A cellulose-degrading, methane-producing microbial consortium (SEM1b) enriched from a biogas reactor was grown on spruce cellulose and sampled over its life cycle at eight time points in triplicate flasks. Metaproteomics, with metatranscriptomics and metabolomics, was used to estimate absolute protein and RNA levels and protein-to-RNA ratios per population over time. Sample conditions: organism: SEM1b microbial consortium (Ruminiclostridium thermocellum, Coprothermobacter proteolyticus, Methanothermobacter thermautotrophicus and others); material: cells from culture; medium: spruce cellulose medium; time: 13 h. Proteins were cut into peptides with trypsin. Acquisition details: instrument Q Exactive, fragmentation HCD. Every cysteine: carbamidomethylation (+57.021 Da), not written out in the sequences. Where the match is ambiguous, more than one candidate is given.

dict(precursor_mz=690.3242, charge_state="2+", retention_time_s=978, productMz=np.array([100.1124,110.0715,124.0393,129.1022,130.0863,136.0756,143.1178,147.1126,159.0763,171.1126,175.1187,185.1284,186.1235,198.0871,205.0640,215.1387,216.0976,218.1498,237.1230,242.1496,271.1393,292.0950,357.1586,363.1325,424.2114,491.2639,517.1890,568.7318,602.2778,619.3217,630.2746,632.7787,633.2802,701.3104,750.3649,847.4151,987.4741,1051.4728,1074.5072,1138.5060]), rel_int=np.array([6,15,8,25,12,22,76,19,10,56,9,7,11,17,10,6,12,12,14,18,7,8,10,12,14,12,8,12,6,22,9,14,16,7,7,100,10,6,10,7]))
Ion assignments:
147.1126  y1
218.1498  y2
491.2639  y4
619.3217  y6
750.3649  y7
847.4151  y8
424.2114  y8 2+
1051.4728  y10
1138.5060  y11
171.1126  b2
242.1496  b3
129.1022  y1-H2O
130.0863  y1-NH3
987.4741  y10-CH4SO
1074.5072  y11-CH4SO
143.1178  a2
159.0763  AS internal
185.1284  IA internal
198.0871  ASG-H2O internal
205.0640  GM[+15.9949] internal
216.0976  ASG internal
292.0950  SGM[+15.9949] internal
357.1586  PMGA internal
363.1325  ASGM[+15.9949] internal
517.1890  PMGAC internal
630.2746  PMGACL internal
ID: GIASGM[+15.9949]PMGACLAK 0.90
Modified residues: oxidation on M6 | Chemical formula: C56H98N16O18S3 | Calculated monoisotopic mass: 1378.6407 Da | Precursor mass error: -5.0 ppm | Bonds covered: 9 of 13 | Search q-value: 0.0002 | Stretches of unproven order: G1-I2, G5-M6, G9-A10, C11-L12